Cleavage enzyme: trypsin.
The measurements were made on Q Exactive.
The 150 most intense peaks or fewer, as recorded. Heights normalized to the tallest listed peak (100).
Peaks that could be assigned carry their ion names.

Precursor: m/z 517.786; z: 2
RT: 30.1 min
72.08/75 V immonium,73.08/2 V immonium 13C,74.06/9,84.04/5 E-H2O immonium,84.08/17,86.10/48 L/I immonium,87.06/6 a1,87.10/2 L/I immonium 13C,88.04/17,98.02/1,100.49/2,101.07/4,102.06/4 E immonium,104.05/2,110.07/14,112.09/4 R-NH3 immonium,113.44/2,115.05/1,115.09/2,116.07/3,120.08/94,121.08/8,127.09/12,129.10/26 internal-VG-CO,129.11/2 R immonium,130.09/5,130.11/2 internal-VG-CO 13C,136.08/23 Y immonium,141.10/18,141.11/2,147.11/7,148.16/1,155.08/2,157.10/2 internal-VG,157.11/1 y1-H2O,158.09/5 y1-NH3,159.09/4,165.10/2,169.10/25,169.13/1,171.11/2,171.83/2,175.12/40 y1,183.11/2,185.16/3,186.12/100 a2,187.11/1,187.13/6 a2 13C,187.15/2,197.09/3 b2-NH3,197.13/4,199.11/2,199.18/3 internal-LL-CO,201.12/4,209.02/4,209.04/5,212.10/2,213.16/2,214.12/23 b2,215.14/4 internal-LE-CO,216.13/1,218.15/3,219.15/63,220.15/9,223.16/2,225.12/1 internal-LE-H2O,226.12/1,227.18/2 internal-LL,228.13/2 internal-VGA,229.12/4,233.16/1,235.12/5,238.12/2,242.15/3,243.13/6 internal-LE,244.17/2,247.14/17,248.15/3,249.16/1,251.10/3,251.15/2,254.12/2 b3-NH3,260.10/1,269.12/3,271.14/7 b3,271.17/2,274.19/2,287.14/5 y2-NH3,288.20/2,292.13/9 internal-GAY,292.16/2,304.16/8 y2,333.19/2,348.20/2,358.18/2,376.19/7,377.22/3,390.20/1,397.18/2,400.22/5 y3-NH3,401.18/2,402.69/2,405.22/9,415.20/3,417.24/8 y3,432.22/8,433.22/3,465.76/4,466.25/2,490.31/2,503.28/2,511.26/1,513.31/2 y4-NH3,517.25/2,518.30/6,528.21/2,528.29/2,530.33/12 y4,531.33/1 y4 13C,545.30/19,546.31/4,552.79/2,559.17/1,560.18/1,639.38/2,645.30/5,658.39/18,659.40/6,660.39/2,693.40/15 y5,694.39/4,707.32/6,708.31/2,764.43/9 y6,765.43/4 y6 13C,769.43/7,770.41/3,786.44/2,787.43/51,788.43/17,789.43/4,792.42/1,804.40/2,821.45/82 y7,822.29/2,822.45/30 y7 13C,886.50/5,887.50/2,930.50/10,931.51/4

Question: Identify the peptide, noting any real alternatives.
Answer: NVGAYLLER (99%)

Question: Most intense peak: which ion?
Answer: Ion: a2. m/z: 186.12. Corresponds to the first 2 residues (NV), charge 1+, minus CO.

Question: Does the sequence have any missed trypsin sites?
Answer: Zero.

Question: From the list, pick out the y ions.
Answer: y1, y2, y3, y4, y5, y6 and y7.